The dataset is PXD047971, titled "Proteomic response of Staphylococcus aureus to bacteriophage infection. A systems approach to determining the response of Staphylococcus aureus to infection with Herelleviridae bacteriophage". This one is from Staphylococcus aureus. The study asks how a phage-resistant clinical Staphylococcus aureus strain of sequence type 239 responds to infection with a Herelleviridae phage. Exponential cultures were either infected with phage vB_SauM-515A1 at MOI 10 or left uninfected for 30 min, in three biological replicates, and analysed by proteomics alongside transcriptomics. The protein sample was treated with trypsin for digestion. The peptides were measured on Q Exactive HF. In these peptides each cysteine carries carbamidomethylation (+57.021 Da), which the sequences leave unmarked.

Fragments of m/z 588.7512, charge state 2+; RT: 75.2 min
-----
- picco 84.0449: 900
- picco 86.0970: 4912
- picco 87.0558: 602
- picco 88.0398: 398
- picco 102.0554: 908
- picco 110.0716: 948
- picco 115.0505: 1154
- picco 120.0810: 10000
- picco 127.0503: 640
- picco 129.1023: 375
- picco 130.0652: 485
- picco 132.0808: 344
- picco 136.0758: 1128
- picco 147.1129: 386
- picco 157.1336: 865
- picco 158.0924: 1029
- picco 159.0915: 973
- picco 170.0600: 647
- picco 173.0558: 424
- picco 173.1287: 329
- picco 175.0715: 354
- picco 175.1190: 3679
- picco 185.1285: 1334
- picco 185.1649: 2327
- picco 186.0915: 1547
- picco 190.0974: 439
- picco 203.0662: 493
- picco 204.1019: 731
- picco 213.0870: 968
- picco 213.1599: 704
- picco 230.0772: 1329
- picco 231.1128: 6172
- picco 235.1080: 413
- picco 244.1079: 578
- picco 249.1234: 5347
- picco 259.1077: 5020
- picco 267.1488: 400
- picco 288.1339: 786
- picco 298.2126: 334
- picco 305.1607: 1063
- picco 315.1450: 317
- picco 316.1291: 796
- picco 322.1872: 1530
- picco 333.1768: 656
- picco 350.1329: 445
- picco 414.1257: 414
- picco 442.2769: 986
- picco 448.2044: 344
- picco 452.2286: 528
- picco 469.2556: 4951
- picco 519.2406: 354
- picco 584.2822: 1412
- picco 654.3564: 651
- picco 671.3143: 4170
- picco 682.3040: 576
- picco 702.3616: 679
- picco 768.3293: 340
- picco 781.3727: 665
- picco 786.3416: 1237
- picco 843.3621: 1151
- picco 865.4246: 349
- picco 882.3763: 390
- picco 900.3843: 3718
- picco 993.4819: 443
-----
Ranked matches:
- EFGGDSDFFR: 99%
Modifications: none | Mass error: -0.4 ppm | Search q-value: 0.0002
Annotation:
84.04,E-H2O immonium
87.06,int GG-CO
88.04,D immonium
102.06,a_1
115.05,int GG
120.08,F immonium
158.09,y_1-NH3
173.06,int GD
175.07,int DS-CO
175.12,y_1
203.07,int DS
230.08,int GGD
249.12,a_2
259.11,b_2-H2O
305.16,y_2-NH3
316.13,b_3-H2O
322.19,y_2
350.13,int SDF
452.23,y_3-NH3
469.26,y_3
584.28,y_4
671.31,y_5
768.33,y_6-H2O
786.34,y_6
843.36,y_7
882.38,y_8-H2O
900.38,y_8